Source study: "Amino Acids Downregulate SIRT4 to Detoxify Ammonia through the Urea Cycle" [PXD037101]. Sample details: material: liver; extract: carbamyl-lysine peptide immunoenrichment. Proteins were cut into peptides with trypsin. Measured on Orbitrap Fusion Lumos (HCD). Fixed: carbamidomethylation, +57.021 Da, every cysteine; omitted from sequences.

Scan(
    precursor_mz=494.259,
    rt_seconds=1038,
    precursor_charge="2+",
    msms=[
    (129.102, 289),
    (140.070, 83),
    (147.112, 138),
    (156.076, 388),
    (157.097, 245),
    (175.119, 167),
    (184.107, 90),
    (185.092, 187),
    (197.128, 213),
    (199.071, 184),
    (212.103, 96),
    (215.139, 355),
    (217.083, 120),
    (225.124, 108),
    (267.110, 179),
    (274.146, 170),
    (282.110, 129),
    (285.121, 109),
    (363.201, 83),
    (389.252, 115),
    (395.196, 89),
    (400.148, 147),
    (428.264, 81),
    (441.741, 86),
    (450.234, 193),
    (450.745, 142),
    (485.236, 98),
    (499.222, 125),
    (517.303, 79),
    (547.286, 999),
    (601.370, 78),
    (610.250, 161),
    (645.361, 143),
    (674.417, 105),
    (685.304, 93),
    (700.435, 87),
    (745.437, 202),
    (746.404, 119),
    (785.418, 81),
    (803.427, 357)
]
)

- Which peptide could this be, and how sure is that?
    SPGTGAGLAEK 0.99

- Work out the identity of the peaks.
  129.102 is y1-H2O | 147.112 is y1 | 157.097 is a2 | 185.092 is b2 | 441.741 is y10-H2O^2+ | 450.745 is y10^2+ | 517.303 is y5 | 645.361 is y7 | 746.404 is y8 | 785.418 is y9-H2O | 803.427 is y9

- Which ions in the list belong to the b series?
  b2.

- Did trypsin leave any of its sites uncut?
  No.

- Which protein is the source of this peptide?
  Gap junction beta-1 protein (Gjb1, P28230), residues 266 to 276.